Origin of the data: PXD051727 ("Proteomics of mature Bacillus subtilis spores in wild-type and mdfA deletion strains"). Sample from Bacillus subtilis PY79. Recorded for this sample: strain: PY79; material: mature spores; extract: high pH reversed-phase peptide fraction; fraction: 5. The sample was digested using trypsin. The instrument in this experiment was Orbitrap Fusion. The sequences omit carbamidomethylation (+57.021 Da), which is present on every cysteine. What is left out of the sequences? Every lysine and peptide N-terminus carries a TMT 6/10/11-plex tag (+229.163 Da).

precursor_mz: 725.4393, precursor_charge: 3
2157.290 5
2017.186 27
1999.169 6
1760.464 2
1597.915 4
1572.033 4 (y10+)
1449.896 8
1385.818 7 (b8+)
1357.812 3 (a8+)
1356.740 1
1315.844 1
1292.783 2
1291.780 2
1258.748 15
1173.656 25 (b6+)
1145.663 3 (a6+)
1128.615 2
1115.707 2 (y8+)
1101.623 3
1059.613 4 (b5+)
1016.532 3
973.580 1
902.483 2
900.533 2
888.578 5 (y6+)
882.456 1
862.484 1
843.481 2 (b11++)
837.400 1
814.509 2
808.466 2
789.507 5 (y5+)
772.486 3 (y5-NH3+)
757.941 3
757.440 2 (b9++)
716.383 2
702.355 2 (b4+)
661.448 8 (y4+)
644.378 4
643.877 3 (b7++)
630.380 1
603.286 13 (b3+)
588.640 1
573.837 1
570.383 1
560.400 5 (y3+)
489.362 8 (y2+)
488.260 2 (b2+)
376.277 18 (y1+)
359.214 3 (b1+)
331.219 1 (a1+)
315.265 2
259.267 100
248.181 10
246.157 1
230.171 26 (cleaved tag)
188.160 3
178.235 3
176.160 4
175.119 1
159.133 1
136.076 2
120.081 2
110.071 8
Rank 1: EEDVKNIVQTAIK - secure, 99%
Elemental formula: C88[13C]12H171N20[15N]3O29
Theoretical neutral mass: 2173.2927 Da
Error: +1.6 ppm
Cleavages seen: 12 of 12
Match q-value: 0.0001
Source protein: Glucose 1-dehydrogenase (gdh, P12310)
Residues: 69-81
Precursor neutral mass: 2173.296 Da
Stretches of unproven order: none